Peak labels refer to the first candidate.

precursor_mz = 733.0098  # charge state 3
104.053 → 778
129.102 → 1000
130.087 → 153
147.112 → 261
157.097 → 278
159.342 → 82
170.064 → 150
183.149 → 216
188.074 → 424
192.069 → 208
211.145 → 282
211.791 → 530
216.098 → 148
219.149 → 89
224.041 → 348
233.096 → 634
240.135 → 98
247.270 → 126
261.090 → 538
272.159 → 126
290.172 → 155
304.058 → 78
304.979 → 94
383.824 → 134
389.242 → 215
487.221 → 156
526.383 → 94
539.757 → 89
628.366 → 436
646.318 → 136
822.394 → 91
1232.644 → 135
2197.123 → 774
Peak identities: {"104.053": "imm(M)", "129.102": "y1-H2O", "130.087": "y1-NH3", "147.112": "y1", "233.096": "a2", "240.135": "internal PAA", "261.090": "b2", "272.159": "y2-H2O", "290.172": "y2", "389.242": "y3", "628.366": "y6", "646.318": "y17(3+)", "1232.644": "y11"}
Best match: METNEQTMPTKYDPAAVE(me)K (toss-up)
Precursor neutral mass: 2196.008 Da

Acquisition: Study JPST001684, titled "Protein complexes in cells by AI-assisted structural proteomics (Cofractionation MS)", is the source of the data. The sample was taken from Bacillus subtilis subsp. subtilis str. 168. The sample: strain: 168. Proteolysis was carried out with trypsin. Instrument | Q Exactive.